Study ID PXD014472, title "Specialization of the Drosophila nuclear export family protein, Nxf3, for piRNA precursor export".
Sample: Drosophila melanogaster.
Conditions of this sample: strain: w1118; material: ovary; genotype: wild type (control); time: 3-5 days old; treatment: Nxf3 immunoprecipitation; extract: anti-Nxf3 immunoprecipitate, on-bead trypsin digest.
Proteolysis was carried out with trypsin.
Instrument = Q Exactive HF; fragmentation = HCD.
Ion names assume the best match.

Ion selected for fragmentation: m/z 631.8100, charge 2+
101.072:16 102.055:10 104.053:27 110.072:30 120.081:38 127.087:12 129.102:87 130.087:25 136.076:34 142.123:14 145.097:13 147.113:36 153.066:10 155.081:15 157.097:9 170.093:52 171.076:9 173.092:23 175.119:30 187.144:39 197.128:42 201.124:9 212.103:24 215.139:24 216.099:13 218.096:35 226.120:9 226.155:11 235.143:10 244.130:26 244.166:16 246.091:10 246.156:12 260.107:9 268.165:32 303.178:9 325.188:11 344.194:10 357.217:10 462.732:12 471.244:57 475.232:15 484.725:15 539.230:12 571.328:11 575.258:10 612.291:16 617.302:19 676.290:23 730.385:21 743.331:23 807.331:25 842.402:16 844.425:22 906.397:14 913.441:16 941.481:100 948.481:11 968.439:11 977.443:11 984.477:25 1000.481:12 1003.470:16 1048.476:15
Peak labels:
104.053 → M immonium
110.072 → H immonium
129.102 → y1-H2O
130.087 → y1-NH3
147.113 → y1
187.144 → a2
197.128 → b2-H2O
215.139 → b2
226.120 → int(TAA-H2O)
244.130 → int(TAA)
246.091 → int(GGM)
268.165 → b3-H2O
357.217 → b4
475.232 → y5-CH4SO
539.230 → y5
575.258 → y11++
612.291 → y6-CH4SO
676.290 → y6
743.331 → y7-CH4SO
807.331 → y7
842.402 → y8-CH4SO
906.397 → y8
913.441 → y9-CH4SO
977.443 → y9
984.477 → y10-CH4SO
1048.476 → y10
Peptide matches:
- ITAAVMHM[+15.9949]GGMK (0.75)
- ITAAVMHMGGM[+15.9949]K (0.25)
Positional isomers that this scan does not fully resolve.
Measured neutral mass: 1261.605 Da